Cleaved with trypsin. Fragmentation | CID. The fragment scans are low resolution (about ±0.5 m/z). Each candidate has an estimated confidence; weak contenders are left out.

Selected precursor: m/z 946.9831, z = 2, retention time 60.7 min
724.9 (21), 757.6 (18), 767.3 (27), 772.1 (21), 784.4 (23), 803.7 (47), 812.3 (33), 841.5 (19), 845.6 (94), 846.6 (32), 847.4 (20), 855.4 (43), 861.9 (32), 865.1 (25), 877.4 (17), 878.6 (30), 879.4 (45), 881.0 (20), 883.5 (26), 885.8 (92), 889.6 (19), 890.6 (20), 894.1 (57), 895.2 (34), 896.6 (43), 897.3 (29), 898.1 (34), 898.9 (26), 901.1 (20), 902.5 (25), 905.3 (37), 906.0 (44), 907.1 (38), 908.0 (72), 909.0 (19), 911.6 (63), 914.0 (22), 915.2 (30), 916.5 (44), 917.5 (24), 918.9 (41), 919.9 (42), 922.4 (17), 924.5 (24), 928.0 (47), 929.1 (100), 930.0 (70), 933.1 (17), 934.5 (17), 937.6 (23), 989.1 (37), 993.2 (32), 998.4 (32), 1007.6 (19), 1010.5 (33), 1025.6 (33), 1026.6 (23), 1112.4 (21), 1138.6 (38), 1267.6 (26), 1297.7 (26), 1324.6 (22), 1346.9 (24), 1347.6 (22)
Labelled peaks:
- 767.3: y(7)
- 1010.5: y(9)
- 1138.6: y(10)
- 1267.6: y(11)
- 883.5: b(8)
- 998.4: b(9)
Top candidate: GLVQDLEKDQGSSEFLK
Confidence: almost certain
Modified residues: none; Molecular formula: C82H133N21O30; Monoisotopic mass: 1891.9527 Da; Intensity explained: 8%; Cleavages seen: 5 of 16